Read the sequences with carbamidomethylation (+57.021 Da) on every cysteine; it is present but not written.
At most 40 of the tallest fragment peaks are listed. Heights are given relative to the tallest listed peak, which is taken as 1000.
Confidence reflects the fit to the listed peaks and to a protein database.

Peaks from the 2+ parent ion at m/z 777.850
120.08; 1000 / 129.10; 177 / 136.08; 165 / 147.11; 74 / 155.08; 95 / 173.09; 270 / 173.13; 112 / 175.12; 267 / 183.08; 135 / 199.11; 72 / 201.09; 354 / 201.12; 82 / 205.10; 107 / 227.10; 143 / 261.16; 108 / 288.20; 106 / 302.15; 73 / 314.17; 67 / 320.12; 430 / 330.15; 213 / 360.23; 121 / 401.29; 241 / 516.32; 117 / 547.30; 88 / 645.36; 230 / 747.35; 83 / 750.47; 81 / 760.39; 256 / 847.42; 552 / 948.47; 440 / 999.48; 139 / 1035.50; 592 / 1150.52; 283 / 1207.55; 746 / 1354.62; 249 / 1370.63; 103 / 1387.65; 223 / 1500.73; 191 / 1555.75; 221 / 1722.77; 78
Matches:
1. EAFGDSTSDEDLLR, probability 99%
Calculated monoisotopic mass: 1553.6845 Da; Intensity explained: 73%; Backbone bonds with an ion: 12 of 13; Observed mass: 1553.685 Da
Peak annotations: 175.12 is y1 +R, 288.20 is y2 +L, 401.29 is y3 +L, 516.32 is y4 +D, 645.36 is y5 +E, 760.39 is y6 +D, 847.42 is y7 +S, 948.47 is y8 +T, 1035.50 is y9 +S, 1150.52 is y10 +D, 1207.55 is y11 +G, 1354.62 is y12 +F, 201.09 is b2 +EA, 183.08 is b2-H2O, 330.15 is b3-H2O, 173.09 is a2, 205.10 is int. FG, 320.12 is int. FGD, 120.08 is imm F

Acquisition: Sample from Sordaria macrospora. Sample conditions: material: mycelium; medium: Sordaria Westergaard's medium with 50 nM biotin and 40 mg/L arginine; time: 4 days growth; treatment: biotin boost 10 µM, 30 min; extract: biotin affinity purification (Strep-Tactin). The digest was prepared with trypsin. Mass spectrometer used: Q Exactive HF. Charge deconvolution was applied to those fragments whose charge was readable.